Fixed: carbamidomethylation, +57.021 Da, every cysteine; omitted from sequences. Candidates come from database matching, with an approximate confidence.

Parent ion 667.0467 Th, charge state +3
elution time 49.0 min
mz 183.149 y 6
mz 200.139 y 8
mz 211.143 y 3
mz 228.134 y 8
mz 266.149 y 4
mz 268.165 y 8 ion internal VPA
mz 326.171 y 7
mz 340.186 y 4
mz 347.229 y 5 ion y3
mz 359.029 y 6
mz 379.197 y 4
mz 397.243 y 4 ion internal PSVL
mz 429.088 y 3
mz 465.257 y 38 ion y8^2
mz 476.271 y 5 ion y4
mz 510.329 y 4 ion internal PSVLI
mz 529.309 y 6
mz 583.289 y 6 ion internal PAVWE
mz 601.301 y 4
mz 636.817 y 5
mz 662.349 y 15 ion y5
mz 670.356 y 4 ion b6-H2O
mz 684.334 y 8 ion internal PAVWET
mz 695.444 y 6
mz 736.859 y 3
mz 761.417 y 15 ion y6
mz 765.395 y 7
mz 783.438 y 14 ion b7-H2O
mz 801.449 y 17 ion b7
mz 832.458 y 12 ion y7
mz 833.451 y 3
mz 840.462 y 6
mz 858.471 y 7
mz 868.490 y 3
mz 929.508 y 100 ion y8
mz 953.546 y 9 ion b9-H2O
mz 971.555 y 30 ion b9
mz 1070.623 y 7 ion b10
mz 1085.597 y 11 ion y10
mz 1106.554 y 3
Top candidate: EFKPSVLIGVPAVWETVK - 99%
Molecular formula: C96H151N21O25
Theoretical neutral mass: 1998.1190 Da
Mass error: -0.4 ppm
Share of listed intensity explained: 75%
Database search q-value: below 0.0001
From protein: AMP-dependent synthetase/ligase domain-containing protein (CTHT_0030170, G0S3P9)
Neutral mass: 1998.118 Da
Stretches of unproven order: E1-L7, T16-K18

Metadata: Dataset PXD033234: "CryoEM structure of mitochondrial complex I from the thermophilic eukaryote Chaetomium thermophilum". Organism of origin: Thermochaetoides thermophila. Conditions of this sample: material: purified mitochondrial complex I. Digestion: trypsin. Run on Orbitrap Fusion Lumos, fragmented with HCD.